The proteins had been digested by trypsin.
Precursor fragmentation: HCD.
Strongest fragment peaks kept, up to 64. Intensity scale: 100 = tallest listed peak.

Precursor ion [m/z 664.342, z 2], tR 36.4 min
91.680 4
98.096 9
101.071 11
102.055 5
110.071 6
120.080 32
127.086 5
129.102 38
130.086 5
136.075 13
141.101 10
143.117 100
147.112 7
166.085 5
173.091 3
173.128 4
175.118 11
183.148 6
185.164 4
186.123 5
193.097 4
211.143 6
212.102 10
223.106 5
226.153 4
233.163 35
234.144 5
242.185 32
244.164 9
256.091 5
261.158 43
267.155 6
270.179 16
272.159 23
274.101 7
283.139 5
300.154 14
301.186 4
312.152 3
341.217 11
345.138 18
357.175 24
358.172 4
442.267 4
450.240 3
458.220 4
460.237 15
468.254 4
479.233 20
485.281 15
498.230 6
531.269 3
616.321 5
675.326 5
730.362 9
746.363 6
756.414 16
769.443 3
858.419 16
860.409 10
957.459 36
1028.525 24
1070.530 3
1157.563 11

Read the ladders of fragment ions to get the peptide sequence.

With m/z 664.342 and charge 2+, the precursor has a neutral mass of 1326.669 Da.

y series, read from the C-terminus, starting from water plus a proton (19.018):
y1 175.118: +156.100 = R
y? 485.281: +310.163 = an open gap
y? 616.321: +131.040 = M
y? 730.362: +114.041 = N
y? 858.419: +128.057 = Q
y? 1028.525: +170.106 = a gap consistent with A + V, or G + L/I
y? 1157.563: +129.038 = E
Delta mass, final y ion to intact peptide (MH+): 170.11 = L/I with the terminal +57.02

b series, N-terminal end first, starting from the mass of a proton (1.007):
b2 300.154: +299.147 = a gap consistent with L/I + W
b3 357.175: +57.021 = G

Across the two ladders, b 357.175 to the complement of y 858.419: 113.09 = L/I

So far the sequence reads (cam)-LEGLQNM(310.163 Da)R, with masses in place of the unread parts. L stands for leucine or isoleucine, which have the same mass.

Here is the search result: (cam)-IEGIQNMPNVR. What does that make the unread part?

Gap 310.163 -> PNV (310.164)
Total: 1326.671 Da calculated, 1326.669 Da from the precursor.

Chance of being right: 0.85
Fragment assignments: 143.117 a1; 1028.525 y9; 357.175 b3; 272.159 a2; 858.419 y7; 485.281 y4; 300.154 b2; 175.118 y1; 1157.563 y10; 101.071 Q immonium; 730.362 y6; 102.055 E immonium; 616.321 y5; 468.254 y4-NH3